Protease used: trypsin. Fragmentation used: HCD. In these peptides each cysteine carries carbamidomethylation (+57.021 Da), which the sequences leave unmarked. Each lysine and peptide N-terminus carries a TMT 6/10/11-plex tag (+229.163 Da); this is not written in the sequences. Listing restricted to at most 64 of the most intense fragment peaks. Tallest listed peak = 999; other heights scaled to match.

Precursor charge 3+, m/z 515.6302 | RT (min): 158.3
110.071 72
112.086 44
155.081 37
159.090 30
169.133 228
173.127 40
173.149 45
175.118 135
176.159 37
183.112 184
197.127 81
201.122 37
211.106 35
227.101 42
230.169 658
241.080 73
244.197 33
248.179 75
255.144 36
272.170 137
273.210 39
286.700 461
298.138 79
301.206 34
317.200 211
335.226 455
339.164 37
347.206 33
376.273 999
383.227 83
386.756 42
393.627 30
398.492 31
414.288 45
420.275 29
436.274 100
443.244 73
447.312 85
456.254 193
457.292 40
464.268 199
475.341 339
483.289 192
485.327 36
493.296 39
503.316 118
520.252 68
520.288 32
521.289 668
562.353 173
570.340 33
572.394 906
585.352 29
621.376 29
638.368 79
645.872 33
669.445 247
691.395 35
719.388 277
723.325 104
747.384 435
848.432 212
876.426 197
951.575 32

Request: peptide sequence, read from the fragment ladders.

Precursor m/z = 515.6302, charge = 3+, neutral mass = 1543.869 Da.

With water plus a proton (19.018) as the starting point, the y ladder from the C-terminus reads:
y1 376.273: +357.255 = K(+229.16)
y2 475.341: +99.068 = V
y3 572.394: +97.053 = P
y4 669.445: +97.051 = P
Intact peptide (MH+) less the final y ion: 875.43 = an unread stretch

b series, read from the N-terminus, starting from a proton (1.007):
b1 317.200: +316.193 = S with the terminal +229.16
b2 464.268: +147.068 = F
b3 521.289: +57.021 = G
b5 747.384: +226.095 = possibly E + P
b6 876.426: +129.042 = E

Sequence with mass gaps: SFG<226.095>EPPVK.

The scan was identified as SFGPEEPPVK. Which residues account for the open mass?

PE accounts for the 226.095 gap (calc. 226.095).
Peptide mass: 1543.865 Da (calculated).

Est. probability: 0.99
Annotation: 376.273 y1 | 475.341 y2 | 572.394 y3 | 286.700 y3++ | 669.445 y4 | 335.226 y4++ | 317.200 b1 | 464.268 b2 | 521.289 b3 | 747.384 b5 | 876.426 b6 | 436.274 a2 | 493.296 a3 | 719.388 a5 | 848.432 a6 | 155.081 int(GP) | 169.133 int(PV-CO) | 197.127 int(PV) | 227.101 int(PE) | 230.169 cleaved tag